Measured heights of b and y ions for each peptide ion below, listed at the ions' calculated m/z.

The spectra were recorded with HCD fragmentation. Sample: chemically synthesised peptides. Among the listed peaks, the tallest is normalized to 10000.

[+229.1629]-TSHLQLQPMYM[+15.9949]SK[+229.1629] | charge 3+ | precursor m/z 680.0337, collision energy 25
376.276(2500)(y1) 398.729(7500)(b5^2) 455.271(5000)(b6^2) 463.308(1250)(y2) 501.254(7500)(y6^2) 519.301(10000)(b7^2) 555.309(1250)(b3) 610.343(1250)(y3) 668.393(1250)(b4) 773.406(1250)(y4)
796.451(1250)(b5) 909.536(1250)(b6) 1001.500(7500)(y6) 1037.594(3750)(b7)

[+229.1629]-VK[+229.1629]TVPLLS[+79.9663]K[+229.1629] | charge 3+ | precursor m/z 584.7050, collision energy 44
329.239(1300)(b1) 343.752(2500)(b2^2) 376.276(2500)(y1) 394.276(10000)(b3^2) 443.810(7900)(b4^2) 492.336(700)(b5^2) 543.274(100)(y2) 548.878(1700)(b6^2) 605.420(500)(b7^2) 686.497(1000)(b2)
787.544(1700)(b3) 886.613(1300)(b4) 1096.749(300)(b6)

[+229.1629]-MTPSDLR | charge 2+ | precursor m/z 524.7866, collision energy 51
175.119(8501)(y1) 288.203(10000)(y2) 361.211(3501)(b1) 403.230(100)(y3) 462.258(2600)(b2) 587.315(300)(y5) 646.343(300)(b4) 761.370(600)(b5)

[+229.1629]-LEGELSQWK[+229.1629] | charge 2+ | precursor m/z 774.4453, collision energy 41
343.254(5400)(b1) 376.276(5898)(y1) 472.297(4700)(b2) 529.318(2600)(b3) 562.355(4299)(y2) 658.361(10000)(b4) 690.414(1000)(y3) 771.445(3401)(b5) 777.446(2100)(y4) 858.477(2700)(b6)
890.530(900)(y5) 986.536(1700)(b7) 1076.594(700)(y7) 1172.615(300)(b8) 1205.636(600)(y8)

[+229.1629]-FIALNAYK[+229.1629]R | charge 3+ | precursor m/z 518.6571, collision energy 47
175.119(8101)(y1) 266.692(300)(y2^2) 348.224(300)(y3^2) 377.239(10000)(b1) 383.742(600)(y4^2) 440.764(300)(y5^2) 490.323(8198)(b2) 497.306(500)(y6^2) 532.377(300)(y2) 532.824(900)(y7^2)
561.360(9800)(b3) 589.366(1000)(y8^2) 674.444(2500)(b4) 690.426(300)(b8^2) 695.440(300)(y3) 766.477(400)(y4) 788.487(1700)(b5) 859.524(600)(b6) 880.520(800)(y5) 993.604(700)(y6)
1022.587(500)(b7) 1064.641(1100)(y7) 1177.725(300)(y8)

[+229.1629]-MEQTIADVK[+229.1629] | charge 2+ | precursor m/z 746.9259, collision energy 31
361.211(2300)(b1) 376.276(3201)(y1) 475.344(10000)(y2) 490.253(3101)(b2) 590.371(1700)(y3) 618.312(2200)(b3) 661.408(3101)(y4) 719.360(2600)(b4) 774.492(1600)(y5) 832.444(2600)(b5)
875.540(1801)(y6) 903.481(1500)(b6) 1003.599(1600)(y7) 1018.508(8398)(b7) 1117.576(1700)(b8) 1132.641(1801)(y8)

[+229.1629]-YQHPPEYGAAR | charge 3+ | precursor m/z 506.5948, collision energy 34
175.119(400)(y1) 329.679(1200)(b3^2) 374.215(400)(y4) 378.206(200)(b4^2) 382.190(2500)(y7^2) 393.234(600)(b1) 430.717(10000)(y8^2) 491.253(300)(b6^2) 521.292(3401)(b2) 537.278(1000)(y5)
601.296(100)(b8^2) 636.814(200)(b9^2) 658.351(3799)(b3) 666.321(600)(y6) 763.373(2700)(y7) 860.426(700)(y8)

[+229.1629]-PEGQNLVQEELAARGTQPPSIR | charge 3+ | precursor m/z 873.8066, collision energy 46
175.119(9199)(y1) 288.203(1200)(y2) 375.235(400)(y3) 456.266(5400)(b2) 472.288(1400)(y4) 513.287(2300)(b3) 569.341(5400)(y5) 577.325(200)(y11^2) 633.867(900)(y12^2) 641.346(4900)(b4)
697.399(600)(y6) 698.389(1200)(y13^2) 755.389(10000)(b5) 798.447(500)(y7) 826.939(200)(y15^2) 855.468(2100)(y8) 868.473(4099)(b6) 967.541(1899)(b7) 1095.600(400)(b8) 1223.150(200)(b21^2)
1224.642(300)(b9) 1353.685(200)(b10)

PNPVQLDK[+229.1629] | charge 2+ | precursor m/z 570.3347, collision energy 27
212.103(4099)(b2) 309.156(700)(b3) 366.726(600)(y4^2) 376.276(1400)(y1) 408.224(1100)(b4) 416.260(200)(y5^2) 464.787(10000)(y6^2) 491.303(2200)(y2) 521.808(1300)(y7^2) 536.283(800)(b5)
604.387(2800)(y3) 649.367(400)(b6) 732.445(3401)(y4) 764.394(200)(b7) 831.514(500)(y5) 928.567(3101)(y6)

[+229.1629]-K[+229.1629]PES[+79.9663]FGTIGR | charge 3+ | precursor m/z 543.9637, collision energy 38
175.119(3301)(y1) 232.140(1000)(y2) 294.218(10000)(b1^2) 342.744(400)(b2^2) 345.224(700)(y3) 407.265(3301)(b3^2) 446.272(600)(y4) 490.765(700)(b4^2) 503.294(1700)(y5) 522.232(300)(y9^2)
587.428(1600)(b1) 592.810(200)(b6^2) 650.362(1801)(y6) 728.386(200)(b9^2)

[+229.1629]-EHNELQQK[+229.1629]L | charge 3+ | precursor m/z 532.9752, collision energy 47
132.102(300)(y1) 248.639(4399)(b2^2) 305.661(10000)(b3^2) 359.213(6699)(b1) 370.182(4199)(b4^2) 426.724(300)(b5^2) 489.360(3101)(y2) 496.272(9800)(b2) 610.315(2400)(b3) 617.418(1700)(y3)
739.357(2000)(b4) 745.477(1000)(y4) 852.441(300)(b5) 858.561(200)(y5)

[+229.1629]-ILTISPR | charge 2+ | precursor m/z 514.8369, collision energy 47
175.119(6802)(y1) 272.172(5200)(y2) 343.254(9868)(b1) 359.204(1866)(y3) 456.338(8267)(b2) 472.288(1333)(y4) 557.386(10000)(b3) 573.336(1333)(y5) 670.470(1333)(b4) 686.420(2000)(y6)
757.502(533)(b5)